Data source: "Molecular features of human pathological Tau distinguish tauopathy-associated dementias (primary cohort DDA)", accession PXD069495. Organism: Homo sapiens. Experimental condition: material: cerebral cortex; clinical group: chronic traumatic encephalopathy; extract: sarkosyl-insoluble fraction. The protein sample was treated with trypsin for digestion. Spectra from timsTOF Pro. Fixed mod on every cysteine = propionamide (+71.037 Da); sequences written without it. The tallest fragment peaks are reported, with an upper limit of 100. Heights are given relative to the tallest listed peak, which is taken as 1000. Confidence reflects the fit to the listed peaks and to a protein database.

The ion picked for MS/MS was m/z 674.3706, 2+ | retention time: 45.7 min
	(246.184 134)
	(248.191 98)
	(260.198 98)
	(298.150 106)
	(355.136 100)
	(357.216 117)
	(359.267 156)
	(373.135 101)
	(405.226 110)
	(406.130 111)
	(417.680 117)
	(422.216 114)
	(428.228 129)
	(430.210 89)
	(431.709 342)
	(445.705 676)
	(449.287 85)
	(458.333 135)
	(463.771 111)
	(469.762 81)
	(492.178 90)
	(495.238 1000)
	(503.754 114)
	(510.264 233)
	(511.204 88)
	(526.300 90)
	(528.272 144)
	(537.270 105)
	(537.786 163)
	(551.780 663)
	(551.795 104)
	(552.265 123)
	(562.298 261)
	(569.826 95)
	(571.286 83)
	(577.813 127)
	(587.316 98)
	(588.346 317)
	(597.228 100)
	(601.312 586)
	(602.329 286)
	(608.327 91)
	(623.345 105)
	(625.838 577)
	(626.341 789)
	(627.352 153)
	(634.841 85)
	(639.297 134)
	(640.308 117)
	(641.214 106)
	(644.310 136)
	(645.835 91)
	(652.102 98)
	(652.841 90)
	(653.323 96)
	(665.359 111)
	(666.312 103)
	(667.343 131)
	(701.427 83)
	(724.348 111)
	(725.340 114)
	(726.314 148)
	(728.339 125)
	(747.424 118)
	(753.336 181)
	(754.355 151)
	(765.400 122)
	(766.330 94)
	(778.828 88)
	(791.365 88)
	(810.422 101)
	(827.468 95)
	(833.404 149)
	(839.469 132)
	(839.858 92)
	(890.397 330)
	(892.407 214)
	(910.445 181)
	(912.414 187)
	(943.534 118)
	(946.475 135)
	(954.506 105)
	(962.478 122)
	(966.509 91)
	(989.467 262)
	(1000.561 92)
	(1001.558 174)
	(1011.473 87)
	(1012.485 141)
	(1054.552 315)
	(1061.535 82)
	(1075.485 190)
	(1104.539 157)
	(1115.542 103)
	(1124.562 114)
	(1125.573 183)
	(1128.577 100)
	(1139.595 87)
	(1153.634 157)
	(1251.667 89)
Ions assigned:
* 246.184 = y2
* 359.267 = y3
* 458.333 = y4
* 1054.552 = y9
* 1153.634 = y10
* 625.838 = y11^2
* 510.264 = b5
* 639.297 = b6
* 753.336 = b7
* 890.397 = b8
* 445.705 = b8^2
* 989.467 = b9
* 495.238 = b9^2
* 551.780 = b10^2
* 601.312 = b11^2
* 665.359 = precursor-18^2
* 449.287 = HVIV internal
* 626.341 = y11^2 isotope
Hits:
  PPVTDENHVIVK (confident, 99%)
Mods: none
Formula: C60H98N16O19
Monoisotopic mass: 1346.7194 Da
Explained intensity: 39%
Cleavages seen: 10 of 11
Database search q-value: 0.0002
Protein match: Microtubule-associated protein 2 (MAP2, P11137)
Organism: Homo sapiens
Observed mass: 1346.727 Da